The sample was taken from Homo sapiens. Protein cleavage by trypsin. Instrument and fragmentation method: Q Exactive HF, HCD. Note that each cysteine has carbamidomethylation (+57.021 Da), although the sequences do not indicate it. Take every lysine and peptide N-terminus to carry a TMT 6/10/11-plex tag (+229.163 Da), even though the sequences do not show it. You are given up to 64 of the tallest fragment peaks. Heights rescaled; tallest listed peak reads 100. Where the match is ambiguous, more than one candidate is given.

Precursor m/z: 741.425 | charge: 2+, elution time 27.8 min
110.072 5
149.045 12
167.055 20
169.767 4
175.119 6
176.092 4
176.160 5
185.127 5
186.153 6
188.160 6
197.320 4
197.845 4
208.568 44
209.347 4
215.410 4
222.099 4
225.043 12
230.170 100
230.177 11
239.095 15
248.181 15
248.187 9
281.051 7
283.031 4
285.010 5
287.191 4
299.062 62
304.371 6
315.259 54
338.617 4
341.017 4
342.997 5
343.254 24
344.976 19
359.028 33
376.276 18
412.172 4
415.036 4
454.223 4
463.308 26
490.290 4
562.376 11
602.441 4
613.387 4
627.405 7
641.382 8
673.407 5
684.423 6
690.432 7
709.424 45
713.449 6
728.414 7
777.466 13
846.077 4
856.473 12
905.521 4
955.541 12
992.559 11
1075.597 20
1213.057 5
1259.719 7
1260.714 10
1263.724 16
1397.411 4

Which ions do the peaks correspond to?
230.170 whole tag, 315.259 a(1), 709.424 precursor-CH4SO++, 463.308 y(2), 343.254 b(1), 1075.597 y(8)-CH4SO, 376.276 y(1), 777.466 y(5), 856.473 b(6)-CH4SO, 955.541 b(7)-CH4SO, 562.376 y(3), 992.559 y(7), 641.382 b(4)-CH4SO, 690.432 y(4), 728.414 b(5)-CH4SO, 673.407 y(4)-NH3, 905.521 y(6), 490.290 b(2)

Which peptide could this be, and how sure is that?
IM(+15.99)SQSQVSK
P(correct): 99%

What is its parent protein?
Double-strand break repair protein MRE11 (MRE11, P49959), residues 674 to 682.

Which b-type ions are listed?
b1 and b2.

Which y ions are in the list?
y1, y2, y3, y4, y5, y6 and y7.